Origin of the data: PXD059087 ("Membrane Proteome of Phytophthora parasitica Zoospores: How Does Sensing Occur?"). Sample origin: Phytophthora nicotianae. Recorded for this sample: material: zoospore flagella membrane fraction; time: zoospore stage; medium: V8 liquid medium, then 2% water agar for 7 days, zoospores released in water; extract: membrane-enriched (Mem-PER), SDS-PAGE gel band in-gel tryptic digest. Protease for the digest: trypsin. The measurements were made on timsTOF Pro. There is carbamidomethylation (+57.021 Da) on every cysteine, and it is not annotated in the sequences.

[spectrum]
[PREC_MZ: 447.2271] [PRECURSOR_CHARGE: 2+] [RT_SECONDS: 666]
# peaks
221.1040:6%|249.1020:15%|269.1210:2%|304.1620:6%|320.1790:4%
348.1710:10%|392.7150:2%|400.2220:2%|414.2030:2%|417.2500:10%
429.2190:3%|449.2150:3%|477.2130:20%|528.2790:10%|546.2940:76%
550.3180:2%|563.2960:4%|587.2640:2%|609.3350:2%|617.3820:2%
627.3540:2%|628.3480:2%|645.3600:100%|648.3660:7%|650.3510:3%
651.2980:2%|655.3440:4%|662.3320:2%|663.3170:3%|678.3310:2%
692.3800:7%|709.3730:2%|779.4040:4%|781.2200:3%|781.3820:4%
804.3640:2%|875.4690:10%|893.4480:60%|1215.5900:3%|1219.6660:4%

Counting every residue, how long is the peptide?
Residues: 7.

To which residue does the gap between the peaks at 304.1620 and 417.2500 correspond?
Difference 113.0880, in line with leucine or isoleucine (L/I) (residue mass 113.0841).

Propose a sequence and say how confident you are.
{"[Gln->pyro-Glu]-QHVEIER": "99%"}

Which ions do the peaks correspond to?
221.1040 a2, 249.1020 b2, 304.1620 y2, 320.1790 a3, 348.1710 b3, 400.2220 y3-NH3, 417.2500 y3, 477.2130 b4, 528.2790 y4-H2O, 546.2940 y4, 627.3540 y5-H2O, 645.3600 y5

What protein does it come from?
Interferon-induced guanylate-binding protein 1 (AM587_10006263, A0A0W8D1T1), residues 561 to 567; number of other genes with the same peptide: 3.

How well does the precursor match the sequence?
By calculation the m/z is 447.2274, which means an error of -0.7 ppm.

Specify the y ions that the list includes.
y2, y3, y4 and y5.